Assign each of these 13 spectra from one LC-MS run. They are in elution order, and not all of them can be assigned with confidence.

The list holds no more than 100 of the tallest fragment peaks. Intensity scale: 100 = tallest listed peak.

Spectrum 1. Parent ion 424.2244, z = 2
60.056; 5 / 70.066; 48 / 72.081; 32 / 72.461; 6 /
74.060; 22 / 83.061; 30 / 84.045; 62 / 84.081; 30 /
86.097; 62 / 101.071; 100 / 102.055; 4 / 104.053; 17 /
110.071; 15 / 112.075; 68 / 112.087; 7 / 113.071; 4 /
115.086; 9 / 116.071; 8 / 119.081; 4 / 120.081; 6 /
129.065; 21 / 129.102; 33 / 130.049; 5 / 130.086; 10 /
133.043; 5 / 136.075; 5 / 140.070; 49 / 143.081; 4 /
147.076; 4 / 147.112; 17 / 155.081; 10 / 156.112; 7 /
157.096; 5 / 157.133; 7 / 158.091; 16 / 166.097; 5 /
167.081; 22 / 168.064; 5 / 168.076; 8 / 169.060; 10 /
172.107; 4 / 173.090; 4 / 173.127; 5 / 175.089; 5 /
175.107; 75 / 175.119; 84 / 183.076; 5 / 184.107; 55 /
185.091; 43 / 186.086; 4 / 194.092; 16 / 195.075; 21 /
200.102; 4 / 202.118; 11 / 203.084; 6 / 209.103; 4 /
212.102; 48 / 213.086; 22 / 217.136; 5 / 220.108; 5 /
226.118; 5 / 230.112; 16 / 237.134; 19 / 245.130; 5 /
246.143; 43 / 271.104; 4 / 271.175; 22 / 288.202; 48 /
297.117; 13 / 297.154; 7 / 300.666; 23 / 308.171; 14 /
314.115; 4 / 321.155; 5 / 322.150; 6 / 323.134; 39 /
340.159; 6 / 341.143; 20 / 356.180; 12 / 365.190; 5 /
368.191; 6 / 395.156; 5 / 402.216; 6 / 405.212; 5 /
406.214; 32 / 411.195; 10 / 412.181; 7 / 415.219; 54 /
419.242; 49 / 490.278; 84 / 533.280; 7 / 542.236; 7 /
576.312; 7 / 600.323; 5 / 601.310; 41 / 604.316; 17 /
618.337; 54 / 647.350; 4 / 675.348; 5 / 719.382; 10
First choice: QTQAMLR
Posterior probability: 99%
Error: -4.6 ppm | Matched intensity: 47% | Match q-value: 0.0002 | From protein: Uncharacterized protein (NITMOv2_1145, A0A0K2G9C9)
Annotation: 74.060 = Imm-T, 84.045 = Imm-Q-NH3, 86.097 = Imm-L/I, 101.071 = a1, 104.053 = Imm-M, 112.087 = Imm-R-NH3, 158.091 = y1-NH3, 172.107 = internal QA-CO, 175.089 = internal AM-CO, 175.119 = y1, 200.102 = internal QA, 202.118 = a2, 203.084 = internal AM, 212.102 = b2-H2O, 213.086 = b2-NH3, 217.136 = internal ML-CO, 230.112 = b2, 245.130 = internal ML, 271.175 = y2-NH3, 288.202 = y2, 340.159 = b3-H2O, 341.143 = b3-NH3, 402.216 = y3-NH3, 411.195 = b4-H2O, 412.181 = b4-NH3, 415.219 = precursor-H2O(2+), 419.242 = y3, 490.278 = y4, 542.236 = b5-H2O, 601.310 = y5-NH3, 618.337 = y5, 719.382 = y6

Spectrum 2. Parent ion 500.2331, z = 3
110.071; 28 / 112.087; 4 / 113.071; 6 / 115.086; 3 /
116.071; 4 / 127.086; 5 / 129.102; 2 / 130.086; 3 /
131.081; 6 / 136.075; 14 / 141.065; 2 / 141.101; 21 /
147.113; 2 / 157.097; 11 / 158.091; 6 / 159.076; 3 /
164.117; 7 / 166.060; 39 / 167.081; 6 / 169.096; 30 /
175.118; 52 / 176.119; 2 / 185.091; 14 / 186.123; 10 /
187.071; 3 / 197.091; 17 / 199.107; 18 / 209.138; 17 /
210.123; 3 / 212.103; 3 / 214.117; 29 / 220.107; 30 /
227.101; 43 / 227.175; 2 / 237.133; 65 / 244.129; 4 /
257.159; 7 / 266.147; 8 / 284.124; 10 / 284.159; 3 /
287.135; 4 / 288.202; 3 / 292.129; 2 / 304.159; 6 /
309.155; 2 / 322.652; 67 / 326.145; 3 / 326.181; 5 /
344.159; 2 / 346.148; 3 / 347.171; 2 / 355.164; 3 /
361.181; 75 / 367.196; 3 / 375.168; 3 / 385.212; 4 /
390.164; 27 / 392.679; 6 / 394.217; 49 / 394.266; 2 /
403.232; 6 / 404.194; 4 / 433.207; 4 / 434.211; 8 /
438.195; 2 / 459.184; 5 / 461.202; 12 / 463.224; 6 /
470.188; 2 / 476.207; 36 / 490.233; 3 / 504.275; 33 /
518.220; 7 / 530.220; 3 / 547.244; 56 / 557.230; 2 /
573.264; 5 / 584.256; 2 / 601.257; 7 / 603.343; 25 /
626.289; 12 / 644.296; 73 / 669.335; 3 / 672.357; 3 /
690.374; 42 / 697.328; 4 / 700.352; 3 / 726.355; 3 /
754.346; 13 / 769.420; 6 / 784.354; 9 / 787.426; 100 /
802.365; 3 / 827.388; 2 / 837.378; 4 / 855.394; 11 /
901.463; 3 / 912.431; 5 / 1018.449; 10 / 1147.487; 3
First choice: VHPEYAGTPADGER
Posterior probability: 99%
Error: -4.9 ppm | Matched intensity: 58% | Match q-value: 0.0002 | From protein: Multidrug efflux system protein (NITMOv2_0025, A0A0K2G6J6)
Annotation: 110.071 = Imm-H, 112.087 = Imm-R-NH3, 131.081 = internal GT-CO, 136.075 = Imm-Y, 141.065 = internal GT-H2O, 141.101 = internal PA-CO, 158.091 = y1-NH3, 159.076 = internal GT, 169.096 = internal PA, 175.118 = y1, 187.071 = internal AD, 199.107 = internal TP, 209.138 = a2, 227.101 = internal PE, 237.133 = b2, 284.124 = internal PAD, 287.135 = y2-NH3, 292.129 = internal YAG, 304.159 = y2, 322.652 = y6(2+), 361.181 = y3, 390.164 = internal PEY, 392.679 = y8-H2O(2+), 459.184 = y4-NH3, 461.202 = internal PEYA, 463.224 = b4, 470.188 = internal PADGE, 476.207 = y4, 518.220 = internal PEYAG, 530.220 = y5-NH3, 547.244 = y5, 626.289 = b5, 644.296 = y6, 669.335 = a6, 697.328 = b6, 726.355 = a7, 754.346 = b7, 784.354 = y8-H2O, 802.365 = y8, 837.378 = b8-H2O, 855.394 = b8, 1018.449 = y10-H2O, 1147.487 = y11-H2O
Another precursor seems to contribute: VNPSVTVER, charge 2, m/z 500.77; its peaks: 214.117 = b2, 504.275 = y4, 603.343 = y5, 690.374 = y6, 787.426 = y7, 901.463 = y8

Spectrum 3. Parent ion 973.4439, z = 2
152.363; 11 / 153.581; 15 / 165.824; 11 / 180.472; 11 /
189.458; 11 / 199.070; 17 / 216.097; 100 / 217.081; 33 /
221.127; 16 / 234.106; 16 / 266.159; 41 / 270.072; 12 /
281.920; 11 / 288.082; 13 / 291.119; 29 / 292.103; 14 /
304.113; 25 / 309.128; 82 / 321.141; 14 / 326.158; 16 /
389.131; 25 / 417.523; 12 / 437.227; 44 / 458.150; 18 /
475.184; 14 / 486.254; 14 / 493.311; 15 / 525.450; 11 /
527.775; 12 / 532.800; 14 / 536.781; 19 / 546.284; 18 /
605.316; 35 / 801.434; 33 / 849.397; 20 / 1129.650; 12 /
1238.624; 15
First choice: NGHKPAPVSTTFTDGDSQS
Posterior probability: 90%
Error: -4.2 ppm | Matched intensity: 66% | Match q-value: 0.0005 | From protein: Uncharacterized protein (NITMOv2_4574, A0A0K2GK18)
Annotation: 216.097 = y2-H2O, 217.081 = y2-NH3, 234.106 = y2, 266.159 = internal HK, 288.082 = internal DGD, 291.119 = b3-H2O, 292.103 = b3-NH3, 304.113 = y3-NH3, 309.128 = b3, 321.141 = y3, 389.131 = internal TDGD, 437.227 = b4, 475.184 = y5-H2O, 486.254 = b10-H2O(2+), 536.781 = b11-H2O(2+), 605.316 = b6, 801.434 = b8

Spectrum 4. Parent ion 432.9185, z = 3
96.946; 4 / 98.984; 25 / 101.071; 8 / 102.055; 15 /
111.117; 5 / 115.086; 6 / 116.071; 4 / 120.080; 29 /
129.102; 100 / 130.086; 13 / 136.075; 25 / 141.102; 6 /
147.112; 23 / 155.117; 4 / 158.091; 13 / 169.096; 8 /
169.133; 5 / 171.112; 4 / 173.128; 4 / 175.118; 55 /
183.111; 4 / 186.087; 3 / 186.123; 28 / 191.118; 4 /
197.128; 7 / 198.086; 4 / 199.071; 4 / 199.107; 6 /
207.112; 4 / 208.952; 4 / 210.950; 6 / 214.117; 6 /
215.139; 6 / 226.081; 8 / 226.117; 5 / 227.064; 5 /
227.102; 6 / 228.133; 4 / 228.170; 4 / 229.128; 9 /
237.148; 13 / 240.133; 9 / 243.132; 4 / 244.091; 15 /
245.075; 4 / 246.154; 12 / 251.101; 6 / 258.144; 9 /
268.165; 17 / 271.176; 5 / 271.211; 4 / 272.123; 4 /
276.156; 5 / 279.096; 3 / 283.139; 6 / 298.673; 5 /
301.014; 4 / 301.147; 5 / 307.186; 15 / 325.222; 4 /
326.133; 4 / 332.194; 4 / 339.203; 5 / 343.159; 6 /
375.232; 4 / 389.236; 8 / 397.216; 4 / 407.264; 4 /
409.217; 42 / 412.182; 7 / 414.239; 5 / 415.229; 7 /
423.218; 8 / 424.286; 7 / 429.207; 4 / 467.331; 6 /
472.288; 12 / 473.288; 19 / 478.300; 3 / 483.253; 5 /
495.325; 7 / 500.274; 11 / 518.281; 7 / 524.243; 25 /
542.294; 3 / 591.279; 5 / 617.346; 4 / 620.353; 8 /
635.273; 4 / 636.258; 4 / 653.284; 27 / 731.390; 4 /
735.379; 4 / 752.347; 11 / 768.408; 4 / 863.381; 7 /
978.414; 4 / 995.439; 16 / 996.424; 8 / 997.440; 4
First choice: KVPVAANVELEK
Posterior probability: 90%
Error: -8.6 ppm | Matched intensity: 25% | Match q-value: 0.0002 | From protein: ATP-dependent zinc metalloprotease FtsH (ftsH, A0A0K2GB75)
Annotation: 102.055 = Imm-E, 129.102 = y1-H2O, 130.086 = y1-NH3, 147.112 = y1, 228.170 = b2, 258.144 = y2-H2O, 276.156 = y2, 325.222 = b3, 332.194 = b7-NH3(2+), 389.236 = y3, 407.264 = b4-NH3, 424.286 = b4, 467.331 = a5, 478.300 = b5-NH3, 495.325 = b5, 500.274 = y4-H2O, 518.281 = y4, 617.346 = y5, 731.390 = y6
Another precursor seems to contribute: IGKDQVEDYAR, charge 3, m/z 431.88; its peaks: 171.112 = b2, 175.118 = y1, 246.154 = y2, 409.217 = y3, 524.243 = y4, 542.294 = b5, 653.284 = y5, 995.439 = y8

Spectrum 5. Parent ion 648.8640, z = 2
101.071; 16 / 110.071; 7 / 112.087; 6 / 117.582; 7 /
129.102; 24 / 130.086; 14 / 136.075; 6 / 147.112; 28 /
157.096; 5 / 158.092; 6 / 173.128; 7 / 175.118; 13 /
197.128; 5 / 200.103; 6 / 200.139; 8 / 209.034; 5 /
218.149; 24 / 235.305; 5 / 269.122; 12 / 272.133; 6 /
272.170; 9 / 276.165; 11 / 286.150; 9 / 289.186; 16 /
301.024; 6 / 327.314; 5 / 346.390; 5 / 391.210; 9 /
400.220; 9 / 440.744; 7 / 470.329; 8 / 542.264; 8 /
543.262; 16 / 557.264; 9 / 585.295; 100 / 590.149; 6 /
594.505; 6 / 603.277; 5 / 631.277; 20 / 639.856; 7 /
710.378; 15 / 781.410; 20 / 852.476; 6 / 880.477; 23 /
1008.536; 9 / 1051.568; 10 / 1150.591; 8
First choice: ERPVLDAVQAAK
Posterior probability: 99%
Error: -4.9 ppm | Matched intensity: 46% | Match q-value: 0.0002 | From protein: hydroxymethylpyrimidine kinase (thiD, A0A0K2G988)
Annotation: 101.071 = Imm-Q, 112.087 = Imm-R-NH3, 129.102 = y1-H2O, 130.086 = y1-NH3, 147.112 = y1, 200.139 = y2-H2O, 218.149 = y2, 269.122 = b2-NH3, 286.150 = b2, 289.186 = y3, 391.210 = b7(2+), 400.220 = y4-NH3, 440.744 = b8(2+), 639.856 = precursor-H2O(2+), 710.378 = b6, 781.410 = b7, 880.477 = b8, 1008.536 = b9, 1150.591 = b11

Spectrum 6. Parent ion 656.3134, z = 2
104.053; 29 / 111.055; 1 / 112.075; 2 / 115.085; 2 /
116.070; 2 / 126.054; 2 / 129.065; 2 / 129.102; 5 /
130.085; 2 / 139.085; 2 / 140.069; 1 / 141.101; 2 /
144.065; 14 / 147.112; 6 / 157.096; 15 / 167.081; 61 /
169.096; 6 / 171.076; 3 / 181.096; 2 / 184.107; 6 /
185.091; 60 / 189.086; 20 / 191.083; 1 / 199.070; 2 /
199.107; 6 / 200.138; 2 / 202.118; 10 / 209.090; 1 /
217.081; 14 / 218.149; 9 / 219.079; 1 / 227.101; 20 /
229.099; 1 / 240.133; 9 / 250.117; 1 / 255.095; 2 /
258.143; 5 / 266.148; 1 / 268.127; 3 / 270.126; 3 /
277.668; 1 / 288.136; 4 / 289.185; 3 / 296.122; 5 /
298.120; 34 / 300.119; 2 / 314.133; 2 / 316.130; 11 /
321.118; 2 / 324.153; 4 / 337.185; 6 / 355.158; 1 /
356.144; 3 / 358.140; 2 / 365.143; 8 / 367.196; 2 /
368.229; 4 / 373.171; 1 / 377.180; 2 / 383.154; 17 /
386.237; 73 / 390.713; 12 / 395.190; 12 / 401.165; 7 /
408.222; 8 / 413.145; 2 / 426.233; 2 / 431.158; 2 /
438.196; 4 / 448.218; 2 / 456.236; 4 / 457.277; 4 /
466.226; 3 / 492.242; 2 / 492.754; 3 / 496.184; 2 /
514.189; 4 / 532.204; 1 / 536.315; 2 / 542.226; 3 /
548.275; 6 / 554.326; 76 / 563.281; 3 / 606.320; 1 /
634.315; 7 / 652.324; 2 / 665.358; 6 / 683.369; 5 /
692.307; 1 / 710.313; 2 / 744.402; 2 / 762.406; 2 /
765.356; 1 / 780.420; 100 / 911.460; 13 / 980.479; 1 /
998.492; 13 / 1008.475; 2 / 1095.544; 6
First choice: DTPSMPEPAPAAK
Posterior probability: 99%
Error: -4.1 ppm | Matched intensity: 85% | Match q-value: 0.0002 | From protein: LysM domain-containing protein (NITMOv2_2298, A0A0K2GCW8)
Annotation: 104.053 = Imm-M, 129.102 = y1-H2O, 130.085 = y1-NH3, 141.101 = internal PA-CO, 147.112 = y1, 157.096 = internal PS-CO, 167.081 = internal PS-H2O, 169.096 = internal PA, 181.096 = internal TP-H2O, 185.091 = internal PS, 189.086 = a2, 191.083 = internal SM-CO, 199.070 = b2-H2O, 199.107 = internal TP, 200.138 = y2-H2O, 209.090 = internal PE-H2O, 217.081 = b2, 218.149 = y2, 219.079 = internal SM, 227.101 = internal PE, 229.099 = internal MP, 240.133 = internal APA, 266.148 = internal PAP, 277.668 = y6(2+), 289.185 = y3, 296.122 = b3-H2O, 298.120 = internal PSM-H2O, 314.133 = b3, 316.130 = internal PSM, 324.153 = internal PEP, 337.185 = internal PAPA, 358.140 = internal MPE, 368.229 = y4-H2O, 373.171 = a4, 383.154 = b4-H2O, 386.237 = y4, 390.713 = y8(2+), 395.190 = internal PEPA, 401.165 = b4, 408.222 = internal PAPAA, 456.236 = y9(2+), 457.277 = y5, 492.242 = internal PEPAP, 514.189 = b5-H2O, 532.204 = b5, 542.226 = internal PSMPE, 548.275 = y11(2+), 554.326 = y6, 563.281 = internal PEPAPA, 665.358 = y7-H2O, 683.369 = y7, 762.406 = y8-H2O, 780.420 = y8, 911.460 = y9, 980.479 = y10-H2O, 998.492 = y10, 1095.544 = y11

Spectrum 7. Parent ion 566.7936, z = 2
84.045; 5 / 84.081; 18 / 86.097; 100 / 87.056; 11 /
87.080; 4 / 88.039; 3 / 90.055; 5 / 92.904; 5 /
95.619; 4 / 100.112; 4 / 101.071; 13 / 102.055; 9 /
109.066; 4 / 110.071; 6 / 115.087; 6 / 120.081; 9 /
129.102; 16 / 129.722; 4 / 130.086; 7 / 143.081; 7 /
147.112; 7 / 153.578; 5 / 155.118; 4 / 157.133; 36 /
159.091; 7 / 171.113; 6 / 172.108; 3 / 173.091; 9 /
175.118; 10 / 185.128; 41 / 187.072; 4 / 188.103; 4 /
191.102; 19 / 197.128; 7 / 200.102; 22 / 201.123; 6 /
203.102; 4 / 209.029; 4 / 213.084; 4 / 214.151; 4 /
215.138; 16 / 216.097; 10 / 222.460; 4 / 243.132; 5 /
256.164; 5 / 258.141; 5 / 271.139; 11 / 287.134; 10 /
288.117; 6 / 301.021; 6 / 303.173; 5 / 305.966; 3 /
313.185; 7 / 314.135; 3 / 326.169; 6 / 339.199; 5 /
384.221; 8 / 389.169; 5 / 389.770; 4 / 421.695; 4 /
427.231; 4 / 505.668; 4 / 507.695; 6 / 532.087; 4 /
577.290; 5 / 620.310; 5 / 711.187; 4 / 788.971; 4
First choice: LAAQLTETNTA
Posterior probability: 65%
Also possible: another sequence or form 35%
Annotation: 84.045 = Imm-E-H2O, 86.097 = Imm-L/I, 87.056 = Imm-N, 90.055 = y1, 101.071 = Imm-Q, 102.055 = Imm-E, 157.133 = a2, 173.091 = y2-H2O, 185.128 = b2, 191.102 = y2, 256.164 = b3, 271.139 = internal AAQ, 287.134 = y3-H2O, 288.117 = y3-NH3, 313.185 = internal AQL, 384.221 = b4, 389.169 = y4-NH3

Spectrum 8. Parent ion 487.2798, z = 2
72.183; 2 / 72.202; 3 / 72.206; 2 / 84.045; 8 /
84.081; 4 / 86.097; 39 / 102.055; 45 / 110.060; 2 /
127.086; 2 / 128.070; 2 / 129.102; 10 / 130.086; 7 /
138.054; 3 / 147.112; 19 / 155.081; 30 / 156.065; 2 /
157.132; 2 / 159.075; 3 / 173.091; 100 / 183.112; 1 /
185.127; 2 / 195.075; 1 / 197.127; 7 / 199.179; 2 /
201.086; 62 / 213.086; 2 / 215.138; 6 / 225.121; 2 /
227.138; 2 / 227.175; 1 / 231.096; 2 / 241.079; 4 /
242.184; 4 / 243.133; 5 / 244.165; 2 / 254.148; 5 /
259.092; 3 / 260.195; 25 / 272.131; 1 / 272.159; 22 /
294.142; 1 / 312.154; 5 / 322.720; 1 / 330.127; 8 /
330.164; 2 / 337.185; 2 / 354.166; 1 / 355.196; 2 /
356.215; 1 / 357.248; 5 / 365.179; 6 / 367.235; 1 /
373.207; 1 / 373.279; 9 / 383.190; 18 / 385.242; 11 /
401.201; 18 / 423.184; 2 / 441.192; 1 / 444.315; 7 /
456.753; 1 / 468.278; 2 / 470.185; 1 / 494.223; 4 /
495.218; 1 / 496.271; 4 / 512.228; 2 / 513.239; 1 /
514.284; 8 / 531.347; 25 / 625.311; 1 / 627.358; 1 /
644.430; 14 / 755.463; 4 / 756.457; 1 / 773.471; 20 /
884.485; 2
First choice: AEEISAIIK
Posterior probability: 99%
Error: -4.2 ppm | Matched intensity: 79% | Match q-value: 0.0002 | From protein: ATP synthase subunit alpha (atpA, A0A0K2G725)
Annotation: 84.045 = Imm-E-H2O, 84.081 = Imm-K-NH3, 86.097 = Imm-L/I, 102.055 = Imm-E, 129.102 = y1-H2O, 130.086 = y1-NH3, 147.112 = y1, 157.132 = internal AI-CO, 159.075 = internal SA, 173.091 = a2, 185.127 = internal AI, 199.179 = internal II-CO, 201.086 = b2, 215.138 = internal EI-CO, 225.121 = internal EI-H2O, 227.175 = internal II, 231.096 = internal EE-CO, 241.079 = internal EE-H2O, 242.184 = y2-H2O, 243.133 = internal EI, 254.148 = internal ISA-H2O, 259.092 = internal EE, 260.195 = y2, 272.159 = internal ISA, 312.154 = internal EIS-H2O, 322.720 = y6(2+), 330.127 = b3, 330.164 = internal EIS, 373.279 = y3, 385.242 = internal ISAI, 401.201 = internal EISA, 444.315 = y4, 512.228 = b5-H2O, 531.347 = y5, 644.430 = y6, 755.463 = y7-H2O, 773.471 = y7

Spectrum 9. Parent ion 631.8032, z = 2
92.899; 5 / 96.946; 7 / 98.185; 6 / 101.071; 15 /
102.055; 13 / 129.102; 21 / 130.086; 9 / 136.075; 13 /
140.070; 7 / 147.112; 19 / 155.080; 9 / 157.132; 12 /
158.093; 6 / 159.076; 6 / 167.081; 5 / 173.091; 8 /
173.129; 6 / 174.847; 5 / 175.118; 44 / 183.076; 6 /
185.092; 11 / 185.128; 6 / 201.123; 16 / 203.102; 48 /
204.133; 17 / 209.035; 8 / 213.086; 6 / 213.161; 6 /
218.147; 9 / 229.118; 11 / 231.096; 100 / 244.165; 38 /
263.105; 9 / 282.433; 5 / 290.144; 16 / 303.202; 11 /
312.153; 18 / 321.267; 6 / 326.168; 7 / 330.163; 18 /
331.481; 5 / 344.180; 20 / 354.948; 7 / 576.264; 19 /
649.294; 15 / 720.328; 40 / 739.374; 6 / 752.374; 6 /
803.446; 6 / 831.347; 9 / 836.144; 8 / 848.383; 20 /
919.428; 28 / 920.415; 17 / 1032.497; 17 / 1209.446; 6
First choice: TELAQAMVEDR
Posterior probability: 99%
Error: -4.3 ppm | Matched intensity: 52% | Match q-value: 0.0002 | From protein: aldehyde dehydrogenase (NAD(+)) (NITMOv2_4411, A0A0K2GIL8)
Annotation: 101.071 = Imm-Q, 102.055 = Imm-E, 157.132 = internal LA-CO, 158.093 = y1-NH3, 175.118 = y1, 185.128 = internal LA, 201.123 = internal VE-CO, 203.102 = a2, 213.086 = b2-H2O, 229.118 = internal VE, 231.096 = b2, 290.144 = y2, 326.168 = b3-H2O, 344.180 = b3, 649.294 = y5, 720.328 = y6, 848.383 = y7, 919.428 = y8

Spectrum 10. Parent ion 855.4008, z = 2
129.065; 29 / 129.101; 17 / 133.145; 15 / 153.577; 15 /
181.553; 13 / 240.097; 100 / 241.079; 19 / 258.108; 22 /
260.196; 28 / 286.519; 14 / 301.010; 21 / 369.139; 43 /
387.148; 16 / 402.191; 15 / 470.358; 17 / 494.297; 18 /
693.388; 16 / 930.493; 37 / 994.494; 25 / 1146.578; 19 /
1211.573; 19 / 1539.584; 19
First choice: EQELSEPM[+15.9949]QQAYLK
Posterior probability: 90%
Error: -6.3 ppm | Matched intensity: 57% | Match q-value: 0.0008 | From protein: Trehalose synthase (treT, A0A0K2GH21)
Annotation: 129.101 = y1-H2O, 240.097 = b2-H2O, 241.079 = b2-NH3, 258.108 = b2, 260.196 = y2, 369.139 = b3-H2O, 387.148 = b3, 494.297 = y4, 994.494 = y8, 1146.578 = y10-CH4SO

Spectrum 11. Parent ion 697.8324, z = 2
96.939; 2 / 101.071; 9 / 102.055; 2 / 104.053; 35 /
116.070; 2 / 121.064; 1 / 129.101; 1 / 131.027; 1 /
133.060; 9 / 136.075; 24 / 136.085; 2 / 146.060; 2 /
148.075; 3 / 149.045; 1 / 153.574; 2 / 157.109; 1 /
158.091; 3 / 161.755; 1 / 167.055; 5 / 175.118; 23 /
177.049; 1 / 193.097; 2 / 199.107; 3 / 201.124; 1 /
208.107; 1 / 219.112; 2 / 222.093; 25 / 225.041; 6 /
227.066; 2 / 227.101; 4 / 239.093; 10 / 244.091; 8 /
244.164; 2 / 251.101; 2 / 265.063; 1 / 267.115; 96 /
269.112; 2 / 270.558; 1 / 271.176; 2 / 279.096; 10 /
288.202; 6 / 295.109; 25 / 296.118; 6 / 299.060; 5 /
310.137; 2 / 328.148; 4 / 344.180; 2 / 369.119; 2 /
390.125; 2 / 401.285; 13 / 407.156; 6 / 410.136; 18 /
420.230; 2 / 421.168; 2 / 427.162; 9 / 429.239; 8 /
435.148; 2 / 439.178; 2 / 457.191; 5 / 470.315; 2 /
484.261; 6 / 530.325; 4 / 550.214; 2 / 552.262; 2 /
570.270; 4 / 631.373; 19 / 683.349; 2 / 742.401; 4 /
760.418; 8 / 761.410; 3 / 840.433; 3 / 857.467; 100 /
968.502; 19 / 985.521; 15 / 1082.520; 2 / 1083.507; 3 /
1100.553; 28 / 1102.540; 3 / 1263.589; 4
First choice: MYDQPETELLR
Posterior probability: 99%
Error: -3.2 ppm | Matched intensity: 79% | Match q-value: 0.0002 | From protein: 4-alpha-glucanotransferase (malQ, A0A0K2G9G5)
Annotation: 101.071 = Imm-Q, 102.055 = Imm-E, 104.053 = Imm-M, 136.075 = Imm-Y, 157.109 = y1-H2O, 158.091 = y1-NH3, 175.118 = y1, 199.107 = internal PE-CO, 227.101 = internal PE, 244.091 = internal DQ, 251.101 = internal YD-CO, 267.115 = a2, 271.176 = y2-NH3, 279.096 = internal YD, 288.202 = y2, 295.109 = b2, 310.137 = internal PET-H2O, 328.148 = internal PET, 344.180 = internal TEL, 401.285 = y3, 407.156 = internal YDQ, 410.136 = b3, 420.230 = y7-H2O(2+), 429.239 = y7(2+), 457.191 = internal PETE, 484.261 = y8-H2O(2+), 530.325 = y4, 570.270 = internal PETEL, 631.373 = y5, 742.401 = y6-H2O, 760.418 = y6, 840.433 = y7-NH3, 857.467 = y7, 968.502 = y8-NH3, 985.521 = y8, 1100.553 = y9

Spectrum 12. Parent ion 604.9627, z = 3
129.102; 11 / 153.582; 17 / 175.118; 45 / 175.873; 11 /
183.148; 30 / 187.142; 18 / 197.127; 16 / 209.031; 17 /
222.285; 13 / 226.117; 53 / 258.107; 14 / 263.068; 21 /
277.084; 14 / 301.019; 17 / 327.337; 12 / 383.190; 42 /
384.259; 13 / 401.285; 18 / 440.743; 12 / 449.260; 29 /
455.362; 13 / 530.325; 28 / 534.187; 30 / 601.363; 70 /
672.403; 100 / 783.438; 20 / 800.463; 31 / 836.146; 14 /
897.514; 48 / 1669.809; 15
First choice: AADM[+15.9949]EPIGDPQAAELLR
Posterior probability: 99%
Error: -3.4 ppm | Matched intensity: 74% | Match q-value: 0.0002 | From protein: Putative helicase (NITMOv2_3787, A0A0K2GGT4)
Annotation: 175.118 = y1, 226.117 = internal PQ, 258.107 = b3, 263.068 = internal DM[+15.9949], 277.084 = internal M[+15.9949]E, 383.190 = internal PIGD, 384.259 = y3-NH3, 401.285 = y3, 440.743 = y8-NH3(2+), 449.260 = y8(2+), 530.325 = y4, 534.187 = b5, 601.363 = y5, 672.403 = y6, 783.438 = y7-NH3, 800.463 = y7, 897.514 = y8

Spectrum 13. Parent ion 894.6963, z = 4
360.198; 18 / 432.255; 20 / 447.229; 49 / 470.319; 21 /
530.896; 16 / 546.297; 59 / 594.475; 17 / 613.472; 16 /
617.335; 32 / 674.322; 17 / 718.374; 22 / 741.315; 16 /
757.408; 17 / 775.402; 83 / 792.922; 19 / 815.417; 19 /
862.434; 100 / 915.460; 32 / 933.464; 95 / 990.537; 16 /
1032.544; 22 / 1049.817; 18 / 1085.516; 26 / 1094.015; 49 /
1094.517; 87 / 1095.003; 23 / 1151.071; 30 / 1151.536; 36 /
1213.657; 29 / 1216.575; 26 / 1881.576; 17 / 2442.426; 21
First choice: KHSIYWLNGLIDTENTDADIMIVASGTAVSQGR
Posterior probability: 90%
Error: -4.6 ppm | Matched intensity: 63% | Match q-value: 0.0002 | From protein: Pyruvate:ferredoxin oxidoreductase alpha subunit (porA, A0A0K2G8Q9)
Annotation: 360.198 = y3, 447.229 = y4, 546.297 = y5, 617.335 = y6, 718.374 = y7, 775.402 = y8, 815.417 = b6, 862.434 = y9, 915.460 = y10-H2O, 933.464 = y10, 1032.544 = y11, 1094.015 = b19(2+), 1094.517 = b19(2+) isotope

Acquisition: Sample species: Nitrospira moscoviensis. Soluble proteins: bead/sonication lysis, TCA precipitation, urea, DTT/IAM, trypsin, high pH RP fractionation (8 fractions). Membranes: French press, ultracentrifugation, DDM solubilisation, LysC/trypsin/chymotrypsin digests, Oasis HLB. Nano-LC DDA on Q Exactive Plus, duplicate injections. Sample details: run type: fraction series; strain: M-1; genome: NZ_CP011801.1; material: cells; medium: NOB mineral salts medium with nitrite; setting: membrane bioreactor, steady state; extract: soluble protein fraction, high pH reversed-phase fractionated; fraction: high pH fraction 2. The digestion used trypsin.